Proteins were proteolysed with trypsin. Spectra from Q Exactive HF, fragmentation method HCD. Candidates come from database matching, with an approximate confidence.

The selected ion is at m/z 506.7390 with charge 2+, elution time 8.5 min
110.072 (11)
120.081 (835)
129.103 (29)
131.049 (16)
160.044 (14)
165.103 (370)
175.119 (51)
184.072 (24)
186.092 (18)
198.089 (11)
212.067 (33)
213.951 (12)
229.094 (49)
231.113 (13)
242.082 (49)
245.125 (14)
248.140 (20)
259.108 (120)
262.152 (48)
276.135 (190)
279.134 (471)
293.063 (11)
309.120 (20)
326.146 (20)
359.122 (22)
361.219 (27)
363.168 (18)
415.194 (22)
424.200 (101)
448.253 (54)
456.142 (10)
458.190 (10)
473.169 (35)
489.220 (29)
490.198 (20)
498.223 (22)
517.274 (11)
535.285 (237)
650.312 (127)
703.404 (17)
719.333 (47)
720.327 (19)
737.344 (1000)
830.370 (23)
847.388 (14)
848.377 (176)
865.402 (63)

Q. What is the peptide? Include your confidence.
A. FQSDSSVSR [high]

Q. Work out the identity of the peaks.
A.
* 737.344 = y7
* 120.081 = F immonium
* 535.285 = y5
* 276.135 = b2
* 848.377 = y8-NH3
* 650.312 = y6
* 259.108 = b2-NH3
* 424.200 = y8-H2O²⁺
* 865.402 = y8
* 448.253 = y4
* 175.119 = y1
* 262.152 = y2
* 719.333 = y7-H2O
* 361.219 = y3
* 498.223 = precursor-NH3²⁺
* 248.140 = a2
* 363.168 = b3
* 847.388 = y8-H2O
* 245.125 = y2-NH3
* 517.274 = y5-H2O

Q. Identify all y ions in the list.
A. y1, y2, y3, y4, y5, y6, y7 and y8.

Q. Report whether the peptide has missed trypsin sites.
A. No.